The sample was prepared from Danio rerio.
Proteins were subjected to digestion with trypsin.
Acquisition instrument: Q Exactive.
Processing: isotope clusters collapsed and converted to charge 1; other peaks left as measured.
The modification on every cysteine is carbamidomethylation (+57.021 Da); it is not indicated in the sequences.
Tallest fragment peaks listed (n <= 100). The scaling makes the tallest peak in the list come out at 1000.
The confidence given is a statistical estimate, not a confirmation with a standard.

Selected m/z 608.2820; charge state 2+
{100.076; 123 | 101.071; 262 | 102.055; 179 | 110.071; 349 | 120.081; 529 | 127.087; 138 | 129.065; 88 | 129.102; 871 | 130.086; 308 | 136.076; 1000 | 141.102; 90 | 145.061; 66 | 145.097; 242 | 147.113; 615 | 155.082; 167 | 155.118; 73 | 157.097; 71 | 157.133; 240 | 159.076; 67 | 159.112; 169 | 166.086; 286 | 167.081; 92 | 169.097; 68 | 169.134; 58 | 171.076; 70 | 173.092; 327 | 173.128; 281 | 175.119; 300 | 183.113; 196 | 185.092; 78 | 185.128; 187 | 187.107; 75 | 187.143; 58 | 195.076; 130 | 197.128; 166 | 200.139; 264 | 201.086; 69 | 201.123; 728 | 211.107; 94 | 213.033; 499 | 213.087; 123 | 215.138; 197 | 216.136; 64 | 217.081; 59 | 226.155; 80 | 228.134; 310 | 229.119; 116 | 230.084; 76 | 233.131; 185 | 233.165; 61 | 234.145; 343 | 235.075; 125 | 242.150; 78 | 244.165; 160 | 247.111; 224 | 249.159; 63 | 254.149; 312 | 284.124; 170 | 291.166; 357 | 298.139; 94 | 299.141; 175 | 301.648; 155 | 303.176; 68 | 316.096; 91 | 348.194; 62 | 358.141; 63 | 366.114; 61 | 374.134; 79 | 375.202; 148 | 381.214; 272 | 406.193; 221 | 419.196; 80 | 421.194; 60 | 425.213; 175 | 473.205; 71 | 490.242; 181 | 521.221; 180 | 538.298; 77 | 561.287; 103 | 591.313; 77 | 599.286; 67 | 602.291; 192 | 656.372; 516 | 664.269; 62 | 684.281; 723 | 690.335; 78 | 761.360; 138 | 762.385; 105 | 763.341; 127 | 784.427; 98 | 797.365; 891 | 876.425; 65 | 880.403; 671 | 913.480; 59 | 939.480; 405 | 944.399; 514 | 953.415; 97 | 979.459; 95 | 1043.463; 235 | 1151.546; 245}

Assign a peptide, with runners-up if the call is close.
ATVM[+15.9949]IYDDGSK
Est. probability: 0.85
Other contenders: ATVM[+15.9949]LYDDGSK 0.10
Leucine and isoleucine cannot be told apart here.

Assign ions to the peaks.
{"y1": 147.113, "y2": 234.145, "y3": 291.166, "y4": 406.193, "y5": 521.221, "y6": 684.281, "y7": 797.365, "y8": 944.399, "y9": 1043.463, "b2": 173.092, "b4": 419.196, "y1-H2O": 129.102, "y1-NH3": 130.086, "y2-H2O": 216.136, "y8-CH4SO": 880.403, "b2-H2O": 155.082, "b3-H2O": 254.149, "a2": 145.097, "a3": 244.165, "Imm-Y": 136.076}

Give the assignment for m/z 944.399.
Peak m/z 944.399 -> y8: the last 8 residues (MIYDDGSK), charge 1+.

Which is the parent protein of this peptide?
Vasodilator-stimulated phosphoprotein (vaspb, Q1LVK6), residues 11 to 21 (not unique: other genes encoding it, 1).

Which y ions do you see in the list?
y1, y2, y3, y4, y5, y6, y7, y8 and y9.

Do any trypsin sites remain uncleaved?
No, none.